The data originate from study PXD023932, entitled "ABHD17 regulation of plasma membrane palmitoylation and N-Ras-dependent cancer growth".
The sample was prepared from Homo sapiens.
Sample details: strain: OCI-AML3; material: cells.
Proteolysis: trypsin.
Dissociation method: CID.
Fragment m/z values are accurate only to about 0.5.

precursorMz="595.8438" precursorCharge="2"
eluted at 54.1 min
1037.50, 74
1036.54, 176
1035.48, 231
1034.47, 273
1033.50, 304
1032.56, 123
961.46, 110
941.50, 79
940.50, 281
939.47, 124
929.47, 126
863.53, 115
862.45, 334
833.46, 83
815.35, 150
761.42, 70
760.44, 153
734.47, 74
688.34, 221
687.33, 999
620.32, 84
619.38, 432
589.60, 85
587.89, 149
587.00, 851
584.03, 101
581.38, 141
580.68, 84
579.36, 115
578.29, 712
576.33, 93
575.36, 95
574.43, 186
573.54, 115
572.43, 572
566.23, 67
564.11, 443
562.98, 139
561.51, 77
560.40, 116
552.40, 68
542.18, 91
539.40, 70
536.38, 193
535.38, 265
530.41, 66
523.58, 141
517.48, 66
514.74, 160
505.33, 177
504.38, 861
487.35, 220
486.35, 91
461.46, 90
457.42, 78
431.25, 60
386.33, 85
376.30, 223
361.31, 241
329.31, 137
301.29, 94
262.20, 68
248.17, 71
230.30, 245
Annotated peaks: y1 +K[+229.1629] = 376.30, y2 +Q = 504.38, y3 +D = 619.38, y4 +D = 734.47, y6 +GA = 862.45, b1 +[+229.1629]-V = 329.31, b2 +G = 386.33, b3 +A = 457.42, b4 +D = 572.43, b5 +D = 687.33, b6 +Q = 815.35, y2-18 = 486.35, y2-17 = 487.35, a1 = 301.29, parent-18^2+ = 587.00, y2 isotope = 505.33, b4 isotope = 573.54, y3 isotope = 620.32, b5 isotope = 688.34, y6 isotope = 863.53
Suggested sequence: [+229.1629]-VGADDQK[+229.1629]
ID confidence: almost certain, 99%
Runners-up: n/a
Calculated mass: 1189.6708 Da; Mass error: +1.8 ppm; Share of listed intensity explained: 47%; Cleavages seen: 6 of 6; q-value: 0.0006; From protein: Diphthine methyl ester synthase (DPH5, Q9H2P9); Protein's organism: Homo sapiens; Observed mass: 1189.673 Da; Order taken from the database: none